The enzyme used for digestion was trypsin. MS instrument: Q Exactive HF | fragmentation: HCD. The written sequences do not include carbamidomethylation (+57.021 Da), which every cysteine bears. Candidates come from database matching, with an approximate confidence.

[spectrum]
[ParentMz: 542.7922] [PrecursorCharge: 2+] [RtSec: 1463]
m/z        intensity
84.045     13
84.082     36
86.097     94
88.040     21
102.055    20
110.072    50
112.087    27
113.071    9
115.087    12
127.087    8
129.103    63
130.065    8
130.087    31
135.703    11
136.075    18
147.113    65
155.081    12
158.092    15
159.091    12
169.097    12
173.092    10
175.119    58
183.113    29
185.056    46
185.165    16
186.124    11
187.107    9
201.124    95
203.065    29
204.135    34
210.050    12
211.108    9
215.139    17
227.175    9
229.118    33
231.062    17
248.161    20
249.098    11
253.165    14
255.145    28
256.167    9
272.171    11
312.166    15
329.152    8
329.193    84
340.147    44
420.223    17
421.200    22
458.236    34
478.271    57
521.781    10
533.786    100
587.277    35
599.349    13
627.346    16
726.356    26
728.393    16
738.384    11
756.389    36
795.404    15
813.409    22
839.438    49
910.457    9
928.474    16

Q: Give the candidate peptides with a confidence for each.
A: EVLREEGPR
Conf.: confident

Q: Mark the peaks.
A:
precursor-H2O++	533.79
a2	201.12
immonium L/I	86.10
y3	329.19
y1	175.12
y8++	478.27
y7-NH3	839.44
b6	756.39
y5	587.28
y4	458.24
b2	229.12
y2-NH3	255.15
immonium R-NH3	112.09
y6-NH3	726.36
b7	813.41
a1	102.06
y7-NH3++	420.22
a6	728.39
b5	627.35
y3-NH3	312.17
y1-NH3	158.09
b7-H2O	795.40
a5	599.35
immonium E-H2O	84.05
int. GP	155.08
y2	272.17
b6-H2O	738.38
b2-H2O	211.11
b8	910.46
int. GP-CO	127.09